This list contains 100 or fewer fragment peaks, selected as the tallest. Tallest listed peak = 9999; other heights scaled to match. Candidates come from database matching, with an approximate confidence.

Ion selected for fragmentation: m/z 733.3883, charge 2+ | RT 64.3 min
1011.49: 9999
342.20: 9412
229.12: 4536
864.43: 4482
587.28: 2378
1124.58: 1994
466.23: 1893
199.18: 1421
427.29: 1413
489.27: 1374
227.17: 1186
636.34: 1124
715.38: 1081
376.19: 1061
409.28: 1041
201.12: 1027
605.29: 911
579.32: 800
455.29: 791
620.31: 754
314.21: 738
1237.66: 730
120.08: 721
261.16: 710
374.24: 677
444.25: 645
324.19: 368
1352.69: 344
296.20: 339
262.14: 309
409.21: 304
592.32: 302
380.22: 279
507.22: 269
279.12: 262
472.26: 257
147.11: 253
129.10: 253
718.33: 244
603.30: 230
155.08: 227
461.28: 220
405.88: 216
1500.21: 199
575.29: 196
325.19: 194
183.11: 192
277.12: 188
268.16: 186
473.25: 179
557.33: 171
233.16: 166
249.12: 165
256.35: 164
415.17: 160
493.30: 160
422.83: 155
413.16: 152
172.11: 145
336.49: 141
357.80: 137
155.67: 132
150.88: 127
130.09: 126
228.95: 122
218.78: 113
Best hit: LDLIFMPGLGFDK [high]
Modifications: none
Molecular formula: C70H108N14O18S
Calculated mass: 1464.7687 Da
Explained intensity: 84%
Backbone bonds with an ion: 11 of 12
Source protein: 5-formyltetrahydrofolate cyclo-ligase (MTHFS, P49914)
Annotated peaks: {"1011.49": "y9", "342.20": "b3", "229.12": "b2", "864.43": "y8", "587.28": "internal PGLGFD", "1124.58": "y10", "466.23": "y4", "199.18": "internal LI-CO", "427.29": "a4", "489.27": "internal DLIF", "227.17": "internal LI", "636.34": "y6", "715.38": "b6-H2O", "201.12": "a2", "579.32": "y5", "455.29": "b4", "314.21": "a3", "1237.66": "y11", "120.08": "imm. F", "261.16": "internal IF", "374.24": "internal LIF", "324.19": "b3-H2O", "1352.69": "y12", "262.14": "y2", "409.21": "y3", "279.12": "internal FM", "472.26": "internal PGLGF", "147.11": "y1", "129.10": "y1-H2O", "155.08": "internal PG", "325.19": "internal PGLG", "268.16": "internal PGL", "233.16": "internal IF-CO", "130.09": "y1-NH3"}

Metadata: The biological source of the sample is Homo sapiens. Dissociation method: HCD.